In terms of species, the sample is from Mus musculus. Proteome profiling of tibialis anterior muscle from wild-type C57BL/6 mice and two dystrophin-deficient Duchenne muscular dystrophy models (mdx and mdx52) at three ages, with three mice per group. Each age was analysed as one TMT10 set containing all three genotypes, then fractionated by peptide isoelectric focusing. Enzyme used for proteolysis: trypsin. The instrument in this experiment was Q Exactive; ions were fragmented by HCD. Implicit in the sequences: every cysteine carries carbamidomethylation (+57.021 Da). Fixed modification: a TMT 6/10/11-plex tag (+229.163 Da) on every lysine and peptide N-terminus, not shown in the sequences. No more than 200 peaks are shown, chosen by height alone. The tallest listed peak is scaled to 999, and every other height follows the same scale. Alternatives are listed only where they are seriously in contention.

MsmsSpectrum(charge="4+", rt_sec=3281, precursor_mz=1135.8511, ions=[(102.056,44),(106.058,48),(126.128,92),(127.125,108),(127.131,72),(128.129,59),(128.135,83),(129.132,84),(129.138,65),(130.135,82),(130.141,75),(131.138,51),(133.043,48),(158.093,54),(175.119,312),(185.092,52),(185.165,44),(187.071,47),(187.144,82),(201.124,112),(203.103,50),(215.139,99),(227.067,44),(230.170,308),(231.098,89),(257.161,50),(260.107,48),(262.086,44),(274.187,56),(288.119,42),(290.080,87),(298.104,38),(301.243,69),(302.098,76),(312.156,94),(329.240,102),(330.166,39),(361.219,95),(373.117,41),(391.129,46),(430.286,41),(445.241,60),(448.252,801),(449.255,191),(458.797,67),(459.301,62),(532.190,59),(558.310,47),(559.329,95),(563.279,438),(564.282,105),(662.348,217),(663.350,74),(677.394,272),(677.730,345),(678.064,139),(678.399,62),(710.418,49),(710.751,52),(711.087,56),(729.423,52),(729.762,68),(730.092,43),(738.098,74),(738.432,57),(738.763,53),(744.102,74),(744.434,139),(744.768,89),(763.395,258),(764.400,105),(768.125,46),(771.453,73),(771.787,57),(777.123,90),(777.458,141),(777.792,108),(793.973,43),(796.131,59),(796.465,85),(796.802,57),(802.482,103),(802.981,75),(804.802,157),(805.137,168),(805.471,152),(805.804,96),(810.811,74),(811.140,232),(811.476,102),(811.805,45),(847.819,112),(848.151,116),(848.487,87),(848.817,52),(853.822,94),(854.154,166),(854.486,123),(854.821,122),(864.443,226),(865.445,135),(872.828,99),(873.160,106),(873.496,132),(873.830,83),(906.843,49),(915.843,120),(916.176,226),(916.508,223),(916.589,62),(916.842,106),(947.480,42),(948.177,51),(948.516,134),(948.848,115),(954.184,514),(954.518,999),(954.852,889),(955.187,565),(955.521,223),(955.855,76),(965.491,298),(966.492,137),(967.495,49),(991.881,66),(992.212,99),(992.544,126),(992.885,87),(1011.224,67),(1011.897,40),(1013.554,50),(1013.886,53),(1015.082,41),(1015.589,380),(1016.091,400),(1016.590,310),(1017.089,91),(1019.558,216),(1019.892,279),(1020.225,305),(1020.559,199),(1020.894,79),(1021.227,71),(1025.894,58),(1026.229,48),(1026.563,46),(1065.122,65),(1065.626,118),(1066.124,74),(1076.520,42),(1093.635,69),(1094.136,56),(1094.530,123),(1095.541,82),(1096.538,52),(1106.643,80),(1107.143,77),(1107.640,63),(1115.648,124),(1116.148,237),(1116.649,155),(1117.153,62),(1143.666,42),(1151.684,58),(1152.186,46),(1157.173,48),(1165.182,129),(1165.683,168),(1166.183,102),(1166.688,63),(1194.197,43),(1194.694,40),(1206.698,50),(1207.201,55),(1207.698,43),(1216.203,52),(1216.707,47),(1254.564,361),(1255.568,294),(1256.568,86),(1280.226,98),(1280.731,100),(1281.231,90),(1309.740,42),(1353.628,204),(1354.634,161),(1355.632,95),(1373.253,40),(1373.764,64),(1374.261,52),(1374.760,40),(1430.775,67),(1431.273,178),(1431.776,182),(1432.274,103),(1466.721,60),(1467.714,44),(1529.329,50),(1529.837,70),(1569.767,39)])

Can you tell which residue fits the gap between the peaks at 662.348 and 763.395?
Observed 101.047, residue mass 101.048, matched to threonine (T).

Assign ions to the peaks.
[(175.119, "y1 +R"), (274.187, "y2 +V"), (361.219, "y3 +S"), (448.252, "y4 +S"), (563.279, "y5 +D"), (662.348, "y6 +V"), (763.395, "y7 +T"), (864.443, "y8 +T"), (965.491, "y9 +T"), (1094.530, "y10 +E"), (1254.564, "y11 +C"), (1353.628, "y12 +V"), (1466.721, "y13 +L"), (329.240, "b1 +V"), (430.286, "b2 +T"), (559.329, "b3 +E"), (916.589, "b4 +K"), (458.797, "b4++"), (802.482, "b10++"), (1015.589, "b14++"), (677.394, "b14+++"), (1065.122, "b15++ +V"), (710.418, "b15+++"), (1115.648, "b16++ +T"), (744.102, "b16+++"), (1165.182, "b17++ +V"), (777.123, "b17+++"), (810.811, "b18+++ +T"), (1280.226, "b19++ +E"), (853.822, "b19+++"), (872.828, "b20+++ +G"), (1373.253, "b21++ +E"), (915.843, "b21+++"), (1430.775, "b22++ +D"), (954.184, "b22+++"), (991.881, "b23+++ +L"), (158.093, "y1-NH3"), (257.161, "y2-NH3"), (947.480, "y9-H2O"), (1076.520, "y10-H2O"), (793.973, "b10-NH3++"), (1106.643, "b16-H2O++"), (1206.698, "b18-H2O++"), (1529.329, "b24-NH3++"), (301.243, "a1"), (185.092, "int PS"), (187.071, "int EG"), (187.144, "int LT-CO"), (201.124, "int SI"), (203.103, "int TT"), (215.139, "int LT"), (231.098, "int TE"), (260.107, "int VC"), (262.086, "int CE-CO"), (288.119, "int TEG"), (290.080, "int CE"), (302.098, "int GED"), (312.156, "int LTD-H2O"), (330.166, "int LTD"), (373.117, "int CET-H2O"), (391.129, "int CET"), (102.056, "E immonium"), (133.043, "C(cam) immonium"), (230.170, "tag ion"), (126.128, "reporter"), (127.125, "reporter"), (127.131, "reporter"), (128.129, "reporter"), (128.135, "reporter"), (129.132, "reporter"), (129.138, "reporter"), (130.135, "reporter"), (130.141, "reporter"), (131.138, "reporter"), (449.255, "y4 M+1"), (459.301, "b4++ M+1"), (564.282, "y5 M+1"), (663.350, "y6 M+1"), (677.730, "b14+++ M+1"), (678.064, "b14+++ M+2"), (678.399, "b14+++ M+3"), (710.751, "b15+++ M+1"), (711.087, "b15+++ M+2"), (744.434, "b16+++ M+1"), (744.768, "b16+++ M+2"), (764.400, "y7 M+1"), (777.458, "b17+++ M+1"), (777.792, "b17+++ M+2"), (802.981, "b10++ M+1"), (854.154, "b19+++ M+1"), (854.486, "b19+++ M+2"), (854.821, "b19+++ M+3"), (865.445, "y8 M+1"), (873.160, "b20+++ M+1"), (873.496, "b20+++ M+2"), (873.830, "b20+++ M+3"), (916.176, "b21+++ M+1"), (916.508, "b21+++ M+2"), (916.842, "b21+++ M+3"), (954.518, "b22+++ M+1"), (954.852, "b22+++ M+2"), (955.187, "b22+++ M+3"), (966.492, "y9 M+1"), (967.495, "y9 M+2"), (992.212, "b23+++ M+1"), (992.544, "b23+++ M+2"), (992.885, "b23+++ M+3"), (1016.091, "b14++ M+1"), (1016.590, "b14++ M+2"), (1017.089, "b14++ M+3"), (1065.626, "b15++ M+1"), (1066.124, "b15++ M+2"), (1095.541, "y10 M+1"), (1096.538, "y10 M+2"), (1107.143, "b16-H2O++ M+1"), (1107.640, "b16-H2O++ M+2"), (1116.148, "b16++ M+1"), (1116.649, "b16++ M+2"), (1117.153, "b16++ M+3"), (1165.683, "b17++ M+1"), (1166.183, "b17++ M+2"), (1166.688, "b17++ M+3"), (1207.201, "b18-H2O++ M+1"), (1207.698, "b18-H2O++ M+2"), (1255.568, "y11 M+1"), (1256.568, "y11 M+2"), (1280.731, "b19++ M+1"), (1281.231, "b19++ M+2"), (1354.634, "y12 M+1"), (1355.632, "y12 M+2"), (1373.764, "b21++ M+1"), (1374.261, "b21++ M+2"), (1374.760, "b21++ M+3"), (1431.273, "b22++ M+1"), (1431.776, "b22++ M+2"), (1432.274, "b22++ M+3"), (1467.714, "y13 M+1"), (1529.837, "b24-NH3++ M+1")]

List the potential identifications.
VTEKPSIFSRPLTDVTVTEGEDLTLVCETTTVDSSVR (0.99)

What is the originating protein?
Obscurin (Obscn, A2AAJ9), residues 3523 to 3559.

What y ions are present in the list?
y1, y2, y3, y4, y5, y6, y7, y8, y9, y10, y11, y12 and y13.